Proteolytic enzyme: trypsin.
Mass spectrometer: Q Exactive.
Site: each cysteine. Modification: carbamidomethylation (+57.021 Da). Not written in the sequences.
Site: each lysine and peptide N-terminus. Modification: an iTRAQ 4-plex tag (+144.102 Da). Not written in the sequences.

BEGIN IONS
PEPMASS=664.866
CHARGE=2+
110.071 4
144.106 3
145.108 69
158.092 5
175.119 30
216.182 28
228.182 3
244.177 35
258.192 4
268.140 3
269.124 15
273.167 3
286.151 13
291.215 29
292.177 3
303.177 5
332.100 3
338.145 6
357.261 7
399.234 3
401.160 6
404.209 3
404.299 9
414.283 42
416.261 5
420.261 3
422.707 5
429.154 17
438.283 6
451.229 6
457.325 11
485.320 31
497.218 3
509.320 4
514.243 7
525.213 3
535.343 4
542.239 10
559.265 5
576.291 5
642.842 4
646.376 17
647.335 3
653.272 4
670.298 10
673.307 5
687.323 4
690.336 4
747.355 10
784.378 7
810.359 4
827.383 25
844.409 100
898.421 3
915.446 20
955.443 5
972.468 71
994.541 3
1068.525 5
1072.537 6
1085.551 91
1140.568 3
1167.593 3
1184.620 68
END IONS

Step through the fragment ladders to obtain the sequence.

Precursor record: m/z 664.866 | charge 2+ | neutral mass 1327.717 Da.

The y series is read from the C-terminus and starts from water plus a proton (19.018):
y1 175.119: +156.101 = R
y2 303.177: +128.058 = Q
y3 416.261: +113.084 = L/I
y4 576.291: +160.030 = C(+57.02)
y5 690.336: +114.045 = N
y6 747.355: +57.019 = G
y7 844.409: +97.054 = P
y8 915.446: +71.037 = A
y9 972.468: +57.022 = G
y10 1085.551: +113.083 = L/I
Intact peptide (MH+) less the final y ion: 243.17 = V with the terminal +144.10

b ions, from the N-terminus, starting at a proton (1.007):
b1 244.177: +243.170 = V with the terminal +144.10
b2 357.261: +113.084 = L/I
b3 414.283: +57.022 = G
b4 485.320: +71.037 = A

The assignment is VLGAPGNCIQR, and calculation gives its mass as 1327.715 Da. The steps do not tell L from I, so the letters chosen there are not shown by the ladders.

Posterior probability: 99%
Ions assigned:
| m/z | ion |
|---|---|
| 175.12 | y1 |
| 303.18 | y2 |
| 416.26 | y3 |
| 576.29 | y4 |
| 690.34 | y5 |
| 747.36 | y6 |
| 844.41 | y7 |
| 422.71 | y7^2+ |
| 915.45 | y8 |
| 972.47 | y9 |
| 1085.55 | y10 |
| 244.18 | b1 |
| 357.26 | b2 |
| 414.28 | b3 |
| 485.32 | b4 |
| 158.09 | y1-NH3 |
| 286.15 | y2-NH3 |
| 399.23 | y3-NH3 |
| 559.27 | y4-NH3 |
| 673.31 | y5-NH3 |
| 827.38 | y7-NH3 |
| 898.42 | y8-NH3 |
| 955.44 | y9-NH3 |
| 1068.53 | y10-NH3 |
| 216.18 | a1 |
| 457.33 | a4 |
| 269.12 | int PGN |
| 332.10 | int GNC |
| 429.15 | int PGNC |
| 542.24 | int PGNCI |
| 670.30 | int PGNCIQ |
| 145.11 | whole tag |